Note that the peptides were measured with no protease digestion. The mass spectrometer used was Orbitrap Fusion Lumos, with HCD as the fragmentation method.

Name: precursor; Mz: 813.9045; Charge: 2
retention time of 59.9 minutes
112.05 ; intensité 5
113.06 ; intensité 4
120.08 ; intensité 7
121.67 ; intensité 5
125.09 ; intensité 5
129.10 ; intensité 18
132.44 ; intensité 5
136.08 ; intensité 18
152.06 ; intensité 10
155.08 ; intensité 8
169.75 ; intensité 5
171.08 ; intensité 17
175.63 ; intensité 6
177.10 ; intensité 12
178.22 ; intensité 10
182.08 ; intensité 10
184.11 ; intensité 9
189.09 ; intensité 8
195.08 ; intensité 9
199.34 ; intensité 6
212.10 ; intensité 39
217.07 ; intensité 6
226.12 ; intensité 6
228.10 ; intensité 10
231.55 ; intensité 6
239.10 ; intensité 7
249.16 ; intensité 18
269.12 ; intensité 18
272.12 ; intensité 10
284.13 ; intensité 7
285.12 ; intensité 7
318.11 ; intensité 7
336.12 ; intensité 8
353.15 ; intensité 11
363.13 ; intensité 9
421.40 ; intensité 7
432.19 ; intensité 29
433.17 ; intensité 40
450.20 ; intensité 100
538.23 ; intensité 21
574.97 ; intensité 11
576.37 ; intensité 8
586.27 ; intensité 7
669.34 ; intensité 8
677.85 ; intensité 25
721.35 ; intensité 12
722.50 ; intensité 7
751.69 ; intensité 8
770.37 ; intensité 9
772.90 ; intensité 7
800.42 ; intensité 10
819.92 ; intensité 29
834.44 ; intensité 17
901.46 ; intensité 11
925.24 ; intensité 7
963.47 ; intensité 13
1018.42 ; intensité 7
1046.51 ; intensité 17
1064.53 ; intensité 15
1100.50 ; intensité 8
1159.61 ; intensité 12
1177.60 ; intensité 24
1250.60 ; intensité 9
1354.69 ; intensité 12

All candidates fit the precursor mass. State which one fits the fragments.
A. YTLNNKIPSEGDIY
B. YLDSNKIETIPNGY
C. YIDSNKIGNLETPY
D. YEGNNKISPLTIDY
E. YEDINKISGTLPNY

Which one? B, YLDSNKIETIPNGY. Tally of matched b and y ions: 1 for A, 9 for B, 3 for C, 1 for D and 2 for E.

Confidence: high, 99%
Ions assigned: 136.08: immonium Y | 182.08: y1 | 239.10: y2 | 249.16: a2 | 269.12: int. PNG | 336.12: y3-NH3 | 353.15: y3 | 432.19: y4-H2O | 433.17: y4-NH3 | 450.20: y4 | 721.35: b6 | 834.44: b7 | 963.47: b8 | 1046.51: b9-H2O | 1064.53: b9 | 1159.61: b10-H2O | 1177.60: b10